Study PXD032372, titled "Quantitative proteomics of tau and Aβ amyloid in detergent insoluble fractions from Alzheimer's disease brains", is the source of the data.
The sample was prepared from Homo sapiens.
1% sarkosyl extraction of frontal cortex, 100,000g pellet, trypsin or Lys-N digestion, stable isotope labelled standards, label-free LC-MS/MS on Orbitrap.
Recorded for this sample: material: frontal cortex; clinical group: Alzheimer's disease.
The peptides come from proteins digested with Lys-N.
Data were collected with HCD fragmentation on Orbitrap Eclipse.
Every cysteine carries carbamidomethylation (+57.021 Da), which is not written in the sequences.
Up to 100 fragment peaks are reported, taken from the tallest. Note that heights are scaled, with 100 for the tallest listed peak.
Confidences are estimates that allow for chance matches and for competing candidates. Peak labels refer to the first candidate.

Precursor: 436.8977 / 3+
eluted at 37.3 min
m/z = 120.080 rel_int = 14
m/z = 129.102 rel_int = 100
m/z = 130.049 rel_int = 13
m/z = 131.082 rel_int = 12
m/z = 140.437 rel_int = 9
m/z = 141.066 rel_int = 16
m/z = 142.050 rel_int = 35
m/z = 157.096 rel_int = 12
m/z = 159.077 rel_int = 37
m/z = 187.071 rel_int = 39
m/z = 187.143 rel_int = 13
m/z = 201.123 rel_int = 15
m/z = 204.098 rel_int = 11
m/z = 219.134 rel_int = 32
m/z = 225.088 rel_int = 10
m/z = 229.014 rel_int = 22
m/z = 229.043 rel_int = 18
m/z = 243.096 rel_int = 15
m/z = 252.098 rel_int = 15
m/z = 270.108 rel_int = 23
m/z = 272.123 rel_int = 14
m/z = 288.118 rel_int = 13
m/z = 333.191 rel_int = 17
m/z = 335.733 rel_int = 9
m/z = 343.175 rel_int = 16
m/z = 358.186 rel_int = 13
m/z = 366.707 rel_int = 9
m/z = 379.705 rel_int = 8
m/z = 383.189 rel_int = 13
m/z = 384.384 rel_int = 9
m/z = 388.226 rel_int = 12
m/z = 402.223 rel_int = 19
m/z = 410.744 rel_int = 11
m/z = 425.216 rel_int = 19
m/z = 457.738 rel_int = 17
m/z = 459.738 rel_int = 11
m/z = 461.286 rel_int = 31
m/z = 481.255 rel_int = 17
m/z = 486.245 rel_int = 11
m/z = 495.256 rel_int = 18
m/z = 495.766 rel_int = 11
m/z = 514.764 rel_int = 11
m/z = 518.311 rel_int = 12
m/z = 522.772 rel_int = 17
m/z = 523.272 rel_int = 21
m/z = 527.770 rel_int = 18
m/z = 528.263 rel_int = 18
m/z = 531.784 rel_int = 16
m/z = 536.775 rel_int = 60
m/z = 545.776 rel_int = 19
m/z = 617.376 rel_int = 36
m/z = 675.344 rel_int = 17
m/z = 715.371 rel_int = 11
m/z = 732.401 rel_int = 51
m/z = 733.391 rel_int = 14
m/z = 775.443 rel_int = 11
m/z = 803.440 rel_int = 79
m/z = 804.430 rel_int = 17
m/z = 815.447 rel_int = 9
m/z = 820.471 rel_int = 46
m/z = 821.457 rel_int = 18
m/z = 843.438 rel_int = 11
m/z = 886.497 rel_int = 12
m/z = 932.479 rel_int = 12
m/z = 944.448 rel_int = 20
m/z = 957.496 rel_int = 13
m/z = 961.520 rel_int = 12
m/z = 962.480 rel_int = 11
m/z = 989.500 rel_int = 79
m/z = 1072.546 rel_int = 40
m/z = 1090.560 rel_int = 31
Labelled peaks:
| m/z | ion |
|---|---|
| 219.134 | y2 |
| 333.191 | b3 |
| 461.286 | b4 |
| 518.311 | b5 |
| 617.376 | b6 |
| 732.401 | b7 |
| 366.707 | b7^2 |
| 803.440 | b8 |
| 402.223 | b8^2 |
| 932.479 | b9 |
| 989.500 | b10 |
| 495.256 | b10^2 |
| 1090.560 | b11 |
| 545.776 | b11^2 |
| 201.123 | y2-H2O |
| 715.371 | b7-NH3 |
| 358.186 | b7-NH3^2 |
| 457.738 | b9-H2O^2 |
| 486.245 | b10-H2O^2 |
| 1072.546 | b11-H2O |
| 536.775 | b11-H2O^2 |
| 775.443 | a8 |
| 129.102 | int(GV-CO) |
| 131.082 | int(GT-CO) |
| 141.066 | int(GT-H2O) |
| 157.096 | int(GV) |
| 159.077 | int(GT) |
| 187.071 | int(DA) |
| 270.108 | int(Q[+0.9840]GT-H2O) |
| 272.123 | int(GVD) |
| 288.118 | int(Q[+0.9840]GT) |
| 120.080 | immonium F |
Likeliest peptide: KGFKGVDAQ[+0.9840]GTLS - secure, 99%
Chemical formula: C57H93N15O20
Calculated mass: 1307.6721 Da
Precursor error: -0.7 ppm
Intensity explained: 60%
Protein's organism: Homo sapiens
Neutral mass: 1307.671 Da